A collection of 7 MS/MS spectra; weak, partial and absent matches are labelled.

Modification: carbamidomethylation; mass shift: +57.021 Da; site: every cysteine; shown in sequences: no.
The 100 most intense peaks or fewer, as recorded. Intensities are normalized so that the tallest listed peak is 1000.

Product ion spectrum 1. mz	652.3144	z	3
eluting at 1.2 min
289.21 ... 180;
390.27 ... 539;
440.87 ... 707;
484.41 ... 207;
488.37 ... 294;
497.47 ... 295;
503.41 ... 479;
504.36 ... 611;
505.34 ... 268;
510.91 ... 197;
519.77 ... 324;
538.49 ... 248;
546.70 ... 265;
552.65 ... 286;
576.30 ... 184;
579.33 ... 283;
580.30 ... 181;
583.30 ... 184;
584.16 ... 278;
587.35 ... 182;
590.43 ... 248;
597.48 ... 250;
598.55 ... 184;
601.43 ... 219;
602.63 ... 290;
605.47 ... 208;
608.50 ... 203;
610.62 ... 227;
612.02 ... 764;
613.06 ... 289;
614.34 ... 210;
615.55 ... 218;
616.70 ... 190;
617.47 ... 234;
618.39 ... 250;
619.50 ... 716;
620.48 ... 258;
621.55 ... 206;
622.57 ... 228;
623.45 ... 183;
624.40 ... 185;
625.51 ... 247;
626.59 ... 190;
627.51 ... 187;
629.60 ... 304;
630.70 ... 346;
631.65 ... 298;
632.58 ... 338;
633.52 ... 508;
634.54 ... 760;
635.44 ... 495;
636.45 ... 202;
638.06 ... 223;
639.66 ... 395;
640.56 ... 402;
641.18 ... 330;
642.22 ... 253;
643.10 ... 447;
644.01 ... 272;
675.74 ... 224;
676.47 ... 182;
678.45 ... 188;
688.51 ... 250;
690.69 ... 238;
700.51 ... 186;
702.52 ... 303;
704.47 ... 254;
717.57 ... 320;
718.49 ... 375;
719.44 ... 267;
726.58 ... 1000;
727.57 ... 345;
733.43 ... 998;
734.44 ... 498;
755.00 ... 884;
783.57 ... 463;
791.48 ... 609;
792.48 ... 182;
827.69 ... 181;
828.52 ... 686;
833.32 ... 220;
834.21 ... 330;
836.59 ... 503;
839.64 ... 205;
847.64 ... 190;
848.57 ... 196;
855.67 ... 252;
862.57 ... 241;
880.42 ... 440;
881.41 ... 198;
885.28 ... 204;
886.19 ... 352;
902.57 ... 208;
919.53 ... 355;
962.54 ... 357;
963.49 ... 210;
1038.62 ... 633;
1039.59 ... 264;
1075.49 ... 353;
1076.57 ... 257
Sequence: LAVGYTLDELM(ox)N(deam)DITGGR (good, 95%)
Intensity explained: 33%
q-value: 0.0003
Neutral mass: 1953.921 Da
Explained peaks:
| m/z | ion |
|---|---|
| 289.21 | y3 |
| 390.27 | y4 |
| 497.47 | y9^2 |
| 503.41 | y5 |
| 504.36 | b5 |
| 505.34 | b5 isotope |
| 538.49 | b10^2 |
| 587.35 | b6-H2O |
| 605.47 | b6 |
| 612.02 | b11^2 |
| 618.39 | y6 |
| 619.50 | y11^2 |
| 700.51 | b7-H2O |
| 718.49 | b7 |
| 726.58 | y13^2 |
| 733.43 | y7 |
| 734.44 | y7 isotope |
| 783.57 | b14^2 |
| 834.21 | b15^2 |
| 836.59 | y15^2 |
| 862.57 | b16^2 |
| 880.42 | y8 |
| 881.41 | y8 isotope |
| 886.19 | y16^2 |
| 962.54 | b9 |
| 963.49 | b9 isotope |

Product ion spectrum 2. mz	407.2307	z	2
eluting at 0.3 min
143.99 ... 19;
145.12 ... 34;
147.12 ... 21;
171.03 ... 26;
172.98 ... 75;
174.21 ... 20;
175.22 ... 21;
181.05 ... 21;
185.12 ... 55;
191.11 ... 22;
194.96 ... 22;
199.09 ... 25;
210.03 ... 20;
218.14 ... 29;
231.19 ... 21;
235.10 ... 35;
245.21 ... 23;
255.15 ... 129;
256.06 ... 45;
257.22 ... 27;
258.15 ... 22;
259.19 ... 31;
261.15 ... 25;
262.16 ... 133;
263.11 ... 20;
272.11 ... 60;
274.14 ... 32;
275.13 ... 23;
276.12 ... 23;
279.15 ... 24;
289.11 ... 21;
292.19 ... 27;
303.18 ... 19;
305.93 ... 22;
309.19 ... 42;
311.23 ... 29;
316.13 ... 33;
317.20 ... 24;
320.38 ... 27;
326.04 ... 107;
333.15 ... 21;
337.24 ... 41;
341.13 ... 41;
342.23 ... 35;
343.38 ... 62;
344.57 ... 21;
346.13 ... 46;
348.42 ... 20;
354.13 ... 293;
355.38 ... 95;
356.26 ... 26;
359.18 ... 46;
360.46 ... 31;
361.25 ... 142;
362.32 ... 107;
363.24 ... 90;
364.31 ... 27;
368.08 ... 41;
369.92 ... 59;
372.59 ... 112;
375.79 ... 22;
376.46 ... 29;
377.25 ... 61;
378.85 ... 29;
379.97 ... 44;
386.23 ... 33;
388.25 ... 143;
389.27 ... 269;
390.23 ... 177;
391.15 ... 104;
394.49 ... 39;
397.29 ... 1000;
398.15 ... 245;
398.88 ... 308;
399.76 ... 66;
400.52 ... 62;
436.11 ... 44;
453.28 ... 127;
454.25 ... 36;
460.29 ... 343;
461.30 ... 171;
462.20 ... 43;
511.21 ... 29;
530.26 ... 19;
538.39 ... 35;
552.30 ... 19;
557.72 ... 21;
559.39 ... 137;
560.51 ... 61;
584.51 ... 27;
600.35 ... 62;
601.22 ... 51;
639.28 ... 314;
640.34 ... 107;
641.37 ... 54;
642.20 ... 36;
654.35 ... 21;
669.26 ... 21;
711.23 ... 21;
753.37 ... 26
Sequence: (+26)-NNVVVSR (good, 90%)
Intensity explained: 26%
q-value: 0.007
Neutral mass: 812.447 Da
Explained peaks:
| m/z | ion |
|---|---|
| 175.22 | y1 |
| 255.15 | b2 |
| 262.16 | y2 |
| 354.13 | b3 |
| 361.25 | y3 |
| 453.28 | b4 |
| 454.25 | b4 isotope |
| 460.29 | y4 |
| 552.30 | b5 |
| 559.39 | y5 |
| 560.51 | y5 isotope |
| 639.28 | b6 |
| 640.34 | b6 isotope |

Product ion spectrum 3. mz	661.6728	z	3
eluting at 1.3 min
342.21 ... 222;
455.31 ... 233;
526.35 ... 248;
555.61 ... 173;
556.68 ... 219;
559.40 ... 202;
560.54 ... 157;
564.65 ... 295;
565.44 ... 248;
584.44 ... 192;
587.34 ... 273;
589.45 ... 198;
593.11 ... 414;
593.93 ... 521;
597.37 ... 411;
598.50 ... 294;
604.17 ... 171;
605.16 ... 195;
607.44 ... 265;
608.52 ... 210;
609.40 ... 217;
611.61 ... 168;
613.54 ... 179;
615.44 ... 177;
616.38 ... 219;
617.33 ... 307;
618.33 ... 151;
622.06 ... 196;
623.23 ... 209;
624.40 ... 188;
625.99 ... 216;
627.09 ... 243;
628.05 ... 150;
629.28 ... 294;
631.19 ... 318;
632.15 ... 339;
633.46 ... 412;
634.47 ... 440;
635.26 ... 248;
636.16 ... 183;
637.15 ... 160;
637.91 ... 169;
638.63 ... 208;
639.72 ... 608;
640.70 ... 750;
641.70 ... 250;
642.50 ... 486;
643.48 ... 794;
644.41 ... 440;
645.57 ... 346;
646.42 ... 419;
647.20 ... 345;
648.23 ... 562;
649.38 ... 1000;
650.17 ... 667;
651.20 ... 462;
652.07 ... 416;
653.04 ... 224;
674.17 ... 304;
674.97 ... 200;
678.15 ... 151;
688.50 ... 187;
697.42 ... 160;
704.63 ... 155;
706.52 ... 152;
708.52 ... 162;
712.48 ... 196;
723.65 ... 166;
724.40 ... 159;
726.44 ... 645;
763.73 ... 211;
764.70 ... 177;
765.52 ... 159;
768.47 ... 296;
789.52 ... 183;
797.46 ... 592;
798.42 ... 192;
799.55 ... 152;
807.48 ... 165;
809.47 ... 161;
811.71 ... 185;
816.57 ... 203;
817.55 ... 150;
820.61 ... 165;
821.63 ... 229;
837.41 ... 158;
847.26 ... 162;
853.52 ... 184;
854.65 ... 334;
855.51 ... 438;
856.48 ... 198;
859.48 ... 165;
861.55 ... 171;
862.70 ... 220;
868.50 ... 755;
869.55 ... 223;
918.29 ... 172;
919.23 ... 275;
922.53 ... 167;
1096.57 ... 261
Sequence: M(ox)GHIELASPTAH(ox)IWFLK (tentative, 45%) / MGH(ox)IELASPTAH(ox)IWFLK (speculative, 10%) / M(ox)GHIELASPTAHIW(ox)FLK (speculative, 10%)
Neutral mass: 1981.997 Da
Explained peaks for the first candidate:
| m/z | ion |
|---|---|
| 342.21 | b3 |
| 455.31 | b4 |
| 593.11 | y4 |
| 593.93 | y15^3 |
| 639.72 | b12^2 |
| 697.42 | b6 |
| 706.52 | y5 |
| 768.47 | b7 |
| 821.63 | y14^2 |
| 855.51 | b8 |
| 856.48 | b8 isotope |
| 859.48 | y6 |
| 862.70 | b15^2 |

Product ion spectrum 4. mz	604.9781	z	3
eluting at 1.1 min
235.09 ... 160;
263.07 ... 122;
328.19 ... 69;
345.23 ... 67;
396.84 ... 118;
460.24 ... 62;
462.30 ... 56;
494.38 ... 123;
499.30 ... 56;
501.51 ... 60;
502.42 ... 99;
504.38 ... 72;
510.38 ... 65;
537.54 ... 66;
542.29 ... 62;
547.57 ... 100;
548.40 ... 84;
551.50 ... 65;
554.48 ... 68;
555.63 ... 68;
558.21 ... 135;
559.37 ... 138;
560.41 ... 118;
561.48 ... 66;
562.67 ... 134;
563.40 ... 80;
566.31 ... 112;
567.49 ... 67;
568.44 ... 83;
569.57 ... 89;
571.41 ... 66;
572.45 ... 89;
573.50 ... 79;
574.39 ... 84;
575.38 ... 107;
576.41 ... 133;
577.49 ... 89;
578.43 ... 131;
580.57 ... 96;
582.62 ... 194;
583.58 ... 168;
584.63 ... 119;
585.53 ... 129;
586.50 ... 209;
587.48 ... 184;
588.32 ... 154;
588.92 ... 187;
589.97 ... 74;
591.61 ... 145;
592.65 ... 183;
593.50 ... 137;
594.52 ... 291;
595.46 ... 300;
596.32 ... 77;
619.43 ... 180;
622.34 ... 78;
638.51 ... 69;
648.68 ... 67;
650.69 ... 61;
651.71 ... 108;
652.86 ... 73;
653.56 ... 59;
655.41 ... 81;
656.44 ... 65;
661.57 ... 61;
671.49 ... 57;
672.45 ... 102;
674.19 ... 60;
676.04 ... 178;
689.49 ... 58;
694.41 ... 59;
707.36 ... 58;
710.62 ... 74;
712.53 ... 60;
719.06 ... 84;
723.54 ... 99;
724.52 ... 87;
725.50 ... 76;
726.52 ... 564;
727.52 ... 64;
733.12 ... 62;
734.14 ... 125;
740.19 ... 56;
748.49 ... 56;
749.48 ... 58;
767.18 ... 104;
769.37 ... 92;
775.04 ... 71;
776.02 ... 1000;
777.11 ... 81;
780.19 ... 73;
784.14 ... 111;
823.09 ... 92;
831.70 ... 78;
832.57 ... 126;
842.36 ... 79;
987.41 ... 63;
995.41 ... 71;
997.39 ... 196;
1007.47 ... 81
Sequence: M(diox)VVTLIHPIAMDDGLR (good, 85%)
Intensity explained: 27%
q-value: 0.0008
Neutral mass: 1811.912 Da
Explained peaks:
| m/z | ion |
|---|---|
| 235.09 | a2 |
| 263.07 | b2 |
| 345.23 | y3 |
| 460.24 | y4 |
| 462.30 | b8^2 |
| 494.38 | y9^2 |
| 558.21 | y5-NH3 or b5-H2O |
| 575.38 | y5 |
| 576.41 | b5 |
| 619.43 | y11^2 |
| 676.04 | y12^2 |
| 689.49 | b6 |
| 726.52 | y13^2 |
| 776.02 | y14^2 |
| 987.41 | y9 |

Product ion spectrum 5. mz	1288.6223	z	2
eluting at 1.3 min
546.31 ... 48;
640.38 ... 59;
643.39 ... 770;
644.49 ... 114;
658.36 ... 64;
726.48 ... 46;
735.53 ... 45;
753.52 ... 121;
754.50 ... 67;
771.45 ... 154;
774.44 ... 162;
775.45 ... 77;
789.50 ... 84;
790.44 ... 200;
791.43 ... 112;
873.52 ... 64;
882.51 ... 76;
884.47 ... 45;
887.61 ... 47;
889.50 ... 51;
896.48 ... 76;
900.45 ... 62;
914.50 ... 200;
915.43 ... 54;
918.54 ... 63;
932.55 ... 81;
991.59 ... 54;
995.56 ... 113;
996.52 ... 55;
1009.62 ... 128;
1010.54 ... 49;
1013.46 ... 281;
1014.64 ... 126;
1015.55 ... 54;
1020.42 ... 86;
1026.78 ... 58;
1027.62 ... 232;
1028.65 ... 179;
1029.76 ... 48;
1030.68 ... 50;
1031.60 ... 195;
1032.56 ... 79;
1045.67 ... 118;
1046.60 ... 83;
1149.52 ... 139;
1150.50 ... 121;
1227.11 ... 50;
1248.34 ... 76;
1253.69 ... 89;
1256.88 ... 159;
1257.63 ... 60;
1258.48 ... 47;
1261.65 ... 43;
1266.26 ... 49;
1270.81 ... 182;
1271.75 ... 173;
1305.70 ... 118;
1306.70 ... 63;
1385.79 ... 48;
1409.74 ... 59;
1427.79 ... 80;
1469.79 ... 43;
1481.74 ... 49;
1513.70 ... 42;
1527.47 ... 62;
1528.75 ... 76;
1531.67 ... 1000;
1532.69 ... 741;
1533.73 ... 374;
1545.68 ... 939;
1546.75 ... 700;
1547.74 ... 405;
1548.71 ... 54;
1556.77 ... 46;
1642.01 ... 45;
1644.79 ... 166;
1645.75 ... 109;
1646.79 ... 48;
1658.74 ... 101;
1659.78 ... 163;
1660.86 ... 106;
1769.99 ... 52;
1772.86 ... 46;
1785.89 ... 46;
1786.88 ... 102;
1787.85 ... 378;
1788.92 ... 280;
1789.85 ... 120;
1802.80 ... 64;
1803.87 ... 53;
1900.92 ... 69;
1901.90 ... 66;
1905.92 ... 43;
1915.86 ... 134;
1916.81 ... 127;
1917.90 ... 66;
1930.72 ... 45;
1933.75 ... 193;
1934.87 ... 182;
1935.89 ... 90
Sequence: TTDVTGTIE(me)LPEGVEM(ox)VMPGDNIK (tentative, 60%) / TTDVTGTIELPE(me)GVEM(ox)VMPGDNIK (speculative, 25%)
Neutral mass: 2575.230 Da
Explained peaks for the first candidate:
| m/z | ion |
|---|---|
| 546.31 | y5 |
| 643.39 | y6 |
| 644.49 | y6 isotope |
| 658.36 | b7-H2O |
| 771.45 | b8-H2O |
| 774.44 | y7 |
| 775.45 | y7 isotope |
| 789.50 | b8 |
| 873.52 | y8 |
| 914.50 | b9-H2O |
| 932.55 | b9 |
| 1020.42 | y9 |
| 1027.62 | b10-H2O |
| 1028.65 | b10-H2O isotope |
| 1045.67 | b10 |
| 1046.60 | b10 isotope |
| 1149.52 | y10 |
| 1150.50 | y10 isotope |
| 1253.69 | b12-H2O |
| 1305.70 | y12 |
| 1306.70 | y12 isotope |
| 1409.74 | b14-H2O |
| 1427.79 | b14 |
| 1513.70 | y14-H2O |
| 1528.75 | a15 |
| 1531.67 | y14 |
| 1532.69 | y14 isotope |
| 1556.77 | b15 |
| 1644.79 | y15 |
| 1645.75 | y15 isotope |
| 1787.85 | y16 |
| 1788.92 | y16 isotope |
| 1802.80 | b17 |
| 1803.87 | b17 isotope |
| 1900.92 | y17 |
| 1901.90 | y17 isotope |
| 1905.92 | a18 |
| 1915.86 | b18-H2O |
| 1916.81 | b18-H2O isotope |

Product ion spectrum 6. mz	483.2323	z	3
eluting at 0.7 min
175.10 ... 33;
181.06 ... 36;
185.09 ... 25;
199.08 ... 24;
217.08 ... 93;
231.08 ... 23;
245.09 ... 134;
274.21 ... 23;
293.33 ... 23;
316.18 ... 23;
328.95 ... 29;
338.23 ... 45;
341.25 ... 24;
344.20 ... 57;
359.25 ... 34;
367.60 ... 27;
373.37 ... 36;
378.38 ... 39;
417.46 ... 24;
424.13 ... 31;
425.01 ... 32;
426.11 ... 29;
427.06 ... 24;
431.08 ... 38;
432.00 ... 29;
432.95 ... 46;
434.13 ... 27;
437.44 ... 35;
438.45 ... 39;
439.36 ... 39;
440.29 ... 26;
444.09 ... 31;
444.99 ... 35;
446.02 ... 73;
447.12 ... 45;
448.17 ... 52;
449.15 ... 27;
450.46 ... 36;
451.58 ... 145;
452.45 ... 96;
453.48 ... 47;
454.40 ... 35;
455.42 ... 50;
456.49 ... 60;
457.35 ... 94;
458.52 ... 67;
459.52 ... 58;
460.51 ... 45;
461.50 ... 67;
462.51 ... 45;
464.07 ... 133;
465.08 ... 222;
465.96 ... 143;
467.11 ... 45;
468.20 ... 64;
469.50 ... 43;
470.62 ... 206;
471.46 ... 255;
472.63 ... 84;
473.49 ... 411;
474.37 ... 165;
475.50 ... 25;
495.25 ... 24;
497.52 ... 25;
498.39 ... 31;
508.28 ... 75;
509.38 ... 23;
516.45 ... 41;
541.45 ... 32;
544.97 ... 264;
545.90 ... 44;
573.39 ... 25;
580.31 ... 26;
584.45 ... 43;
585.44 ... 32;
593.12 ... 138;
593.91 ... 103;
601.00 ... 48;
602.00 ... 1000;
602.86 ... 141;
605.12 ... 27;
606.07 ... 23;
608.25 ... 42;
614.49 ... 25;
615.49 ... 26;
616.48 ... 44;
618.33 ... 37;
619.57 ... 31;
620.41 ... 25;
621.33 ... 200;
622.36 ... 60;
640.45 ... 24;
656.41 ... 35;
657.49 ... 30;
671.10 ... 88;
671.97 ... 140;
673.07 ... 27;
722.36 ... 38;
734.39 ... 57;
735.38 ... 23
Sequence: DENGEFVAHTSLK as its M+1 isotope (good, 95%)
Intensity explained: 23%
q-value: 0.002
Neutral mass: 1446.675 Da (M+1 peak)
Explained peaks:
| m/z | ion |
|---|---|
| 217.08 | a2 |
| 245.09 | b2 |
| 451.58 | y8^2 |
| 544.97 | y10^2 |
| 602.00 | y11^2 |
| 656.41 | y6 |

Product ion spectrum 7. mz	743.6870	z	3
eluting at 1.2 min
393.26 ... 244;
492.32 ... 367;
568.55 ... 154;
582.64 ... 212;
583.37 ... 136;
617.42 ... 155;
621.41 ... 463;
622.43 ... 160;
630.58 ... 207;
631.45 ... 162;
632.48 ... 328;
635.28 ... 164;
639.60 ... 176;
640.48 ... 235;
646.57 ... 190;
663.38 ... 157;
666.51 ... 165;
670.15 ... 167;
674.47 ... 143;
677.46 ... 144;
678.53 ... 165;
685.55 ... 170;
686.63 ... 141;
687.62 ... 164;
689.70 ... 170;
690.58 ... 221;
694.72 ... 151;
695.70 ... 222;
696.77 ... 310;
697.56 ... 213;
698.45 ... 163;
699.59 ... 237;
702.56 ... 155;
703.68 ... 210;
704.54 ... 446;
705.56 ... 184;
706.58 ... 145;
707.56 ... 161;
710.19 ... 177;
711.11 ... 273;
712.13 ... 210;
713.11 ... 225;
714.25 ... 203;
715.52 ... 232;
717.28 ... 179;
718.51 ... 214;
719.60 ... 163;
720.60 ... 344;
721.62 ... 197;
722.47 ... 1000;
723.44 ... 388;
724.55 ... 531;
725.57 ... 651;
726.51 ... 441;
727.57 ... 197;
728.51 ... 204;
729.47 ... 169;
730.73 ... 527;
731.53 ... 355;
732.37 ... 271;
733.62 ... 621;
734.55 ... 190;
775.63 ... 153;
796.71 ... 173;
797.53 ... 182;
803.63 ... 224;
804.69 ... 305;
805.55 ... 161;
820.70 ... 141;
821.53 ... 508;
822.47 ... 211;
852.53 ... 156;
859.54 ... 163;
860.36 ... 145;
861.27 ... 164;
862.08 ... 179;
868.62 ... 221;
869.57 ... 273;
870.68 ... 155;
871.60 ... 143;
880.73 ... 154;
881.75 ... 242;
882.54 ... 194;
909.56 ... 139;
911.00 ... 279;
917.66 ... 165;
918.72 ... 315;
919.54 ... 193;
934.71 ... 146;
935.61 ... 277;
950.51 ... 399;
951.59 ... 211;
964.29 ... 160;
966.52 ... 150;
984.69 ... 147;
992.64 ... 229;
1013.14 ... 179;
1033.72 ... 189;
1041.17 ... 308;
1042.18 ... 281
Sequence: unassigned
Neutral mass: 2228.039 Da

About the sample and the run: Proteins were cut into peptides with trypsin. Analysis was carried out on LTQ Orbitrap Velos. The fragment scans are low resolution (about ±0.5 m/z).